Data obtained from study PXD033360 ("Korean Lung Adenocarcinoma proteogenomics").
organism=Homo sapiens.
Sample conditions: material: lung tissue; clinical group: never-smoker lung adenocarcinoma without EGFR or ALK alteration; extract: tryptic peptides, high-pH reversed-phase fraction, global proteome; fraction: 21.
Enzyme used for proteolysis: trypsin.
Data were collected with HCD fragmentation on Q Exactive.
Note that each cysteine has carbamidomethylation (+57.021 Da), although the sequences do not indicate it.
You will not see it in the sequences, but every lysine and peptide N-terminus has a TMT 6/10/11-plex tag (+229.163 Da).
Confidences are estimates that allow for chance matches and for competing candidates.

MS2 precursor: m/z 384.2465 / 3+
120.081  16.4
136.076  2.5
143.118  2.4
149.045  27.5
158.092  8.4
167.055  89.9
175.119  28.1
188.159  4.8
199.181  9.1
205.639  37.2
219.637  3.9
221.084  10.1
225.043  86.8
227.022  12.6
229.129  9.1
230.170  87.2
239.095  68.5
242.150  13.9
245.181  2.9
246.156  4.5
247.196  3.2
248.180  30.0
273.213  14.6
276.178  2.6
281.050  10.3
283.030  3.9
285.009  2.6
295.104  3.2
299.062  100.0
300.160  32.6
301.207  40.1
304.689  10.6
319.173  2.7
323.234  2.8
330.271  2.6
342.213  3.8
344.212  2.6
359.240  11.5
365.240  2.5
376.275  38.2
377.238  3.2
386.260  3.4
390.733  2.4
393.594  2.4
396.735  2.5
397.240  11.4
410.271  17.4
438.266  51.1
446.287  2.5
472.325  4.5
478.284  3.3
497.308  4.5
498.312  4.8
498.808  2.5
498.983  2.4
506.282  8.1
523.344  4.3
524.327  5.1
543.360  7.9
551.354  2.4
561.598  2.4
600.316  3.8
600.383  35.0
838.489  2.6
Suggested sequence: AHLGALLAR
Estimated confidence: 0.99
Chemical formula: C49[13C]4H92N15[15N]O12 | Calculated monoisotopic mass: 1149.7185 Da | Share of listed intensity explained: 34% | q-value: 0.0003
Ion assignments: 230.170 is intact tag; 438.266 is b2; 301.207 is b1; 600.383 is y6; 175.119 is y1; 410.271 is a2; 273.213 is a1; 242.150 is internal LGA; 359.240 is y3; 304.689 is b4++; 229.129 is y2-NH3; 158.092 is y1-NH3; 543.360 is y5; 246.156 is y2; 472.325 is y4; 219.637 is b2++; 342.213 is y3-NH3; 276.178 is b3++; 551.354 is b3